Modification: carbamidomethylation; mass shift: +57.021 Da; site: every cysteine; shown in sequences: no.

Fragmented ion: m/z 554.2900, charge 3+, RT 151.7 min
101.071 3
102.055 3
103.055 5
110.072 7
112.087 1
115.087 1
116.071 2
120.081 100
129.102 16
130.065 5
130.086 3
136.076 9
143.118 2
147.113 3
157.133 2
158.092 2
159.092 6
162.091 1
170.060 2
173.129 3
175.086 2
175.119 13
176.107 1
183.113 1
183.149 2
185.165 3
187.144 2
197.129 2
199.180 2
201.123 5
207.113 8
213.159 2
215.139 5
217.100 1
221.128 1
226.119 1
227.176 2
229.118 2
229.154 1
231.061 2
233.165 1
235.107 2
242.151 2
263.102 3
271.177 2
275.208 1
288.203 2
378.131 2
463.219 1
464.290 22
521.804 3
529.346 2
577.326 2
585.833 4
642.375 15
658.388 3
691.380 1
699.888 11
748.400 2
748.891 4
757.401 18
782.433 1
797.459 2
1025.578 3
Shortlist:
* FN(deam)DLQDLREQILR [very likely, 90%]
Mods: deamidation on N2; Theoretical neutral mass: 1659.8580 Da; Precursor error: -5.9 ppm; Stretches of unproven order: L7-R8, Q10-I11
Ion assignments:
  101.071 Q immonium
  102.055 E immonium
  112.087 R-NH3 immonium
  120.081 F immonium
  158.092 y1-NH3
  175.119 y1
  199.180 int(IL-CO)
  201.123 int(DL-CO)
  227.176 int(IL)
  229.118 int(DL)
  231.061 int(N(deam)D)
  235.107 a2
  242.151 int(LQ)
  263.102 b2
  271.177 y2-NH3
  288.203 y2
  378.131 b3
  464.290 y7^2
  521.804 y8^2
  529.346 y4
  577.326 y9-NH3^2
  585.833 y9^2
  642.375 y10^2
  658.388 y5
  691.380 y11-NH3^2
  699.888 y11^2
  748.400 y12-H2O^2
  748.891 y12-NH3^2
  757.401 y12^2
  797.459 y6-NH3
  1025.578 y8-NH3

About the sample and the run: The sample under study is from Homo sapiens. The sample: material: peripheral blood mononuclear cells; treatment: inflammatory stimulation plus dexamethasone; extract: cytoplasmic proteins. How were the ions fragmented? By HCD.